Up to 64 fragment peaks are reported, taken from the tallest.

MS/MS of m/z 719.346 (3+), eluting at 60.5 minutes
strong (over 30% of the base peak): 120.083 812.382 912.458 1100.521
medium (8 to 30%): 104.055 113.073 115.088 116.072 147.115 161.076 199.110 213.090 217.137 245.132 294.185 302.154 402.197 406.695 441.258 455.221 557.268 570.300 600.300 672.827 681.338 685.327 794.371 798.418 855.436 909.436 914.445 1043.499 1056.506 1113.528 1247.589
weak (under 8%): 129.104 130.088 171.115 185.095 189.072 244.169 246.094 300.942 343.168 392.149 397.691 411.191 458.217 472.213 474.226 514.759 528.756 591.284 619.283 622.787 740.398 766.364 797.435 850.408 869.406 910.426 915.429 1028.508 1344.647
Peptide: MNRPTPDPFGMGGLDEFFK (near certain)
Molecular formula: C97H142N24O28S2
Monoisotopic mass: 2154.9867 Da
Share of listed intensity explained: 88%
Bond coverage: 15 of 18
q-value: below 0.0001
Organism: Carnobacterium divergens
Stretches of unproven order: M1-N2, P4-T5, P6-D7
Peak identities:
mz,ion
104.055,imm(M)
120.083,imm(F)
129.104,y(1)-H2O
130.088,y(1)-NH3
147.115,y(1)
161.076,int. GM-CO
171.115,int. GL
185.095,int. PD-CO
189.072,int. GM
199.110,int. PT
213.090,int. PD
217.137,int. PF-CO
245.132,int. PF
246.094,b(2)
294.185,y(2)
302.154,int. PFG
343.168,y(5)^2
392.149,int. DEF
397.691,b(7)-H2O^2
402.197,b(3)
406.695,b(7)^2
411.191,int. PTPD
441.258,y(3)
455.221,b(8)^2
528.756,b(9)^2
557.268,b(10)^2
570.300,y(4)
600.300,b(5)
622.787,b(11)^2
672.827,y(12)^2
685.327,y(5)
794.371,b(7)-H2O
798.418,y(6)
812.382,b(7)
855.436,y(7)
869.406,y(16)-NH3^2
909.436,b(8)
912.458,y(8)
1028.508,a(9)
1043.499,y(9)
1056.506,b(9)
1100.521,y(10)
1113.528,b(10)
1247.589,y(11)
1344.647,y(12)

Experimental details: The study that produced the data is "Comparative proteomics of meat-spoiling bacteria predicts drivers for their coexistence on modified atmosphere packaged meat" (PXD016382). Recorded for this sample: material: bacterial cells; medium: meat simulation medium; time: exponential growth phase. Digestion of the proteins employed trypsin. Instrument and fragmentation method: Q Exactive HF-X, HCD.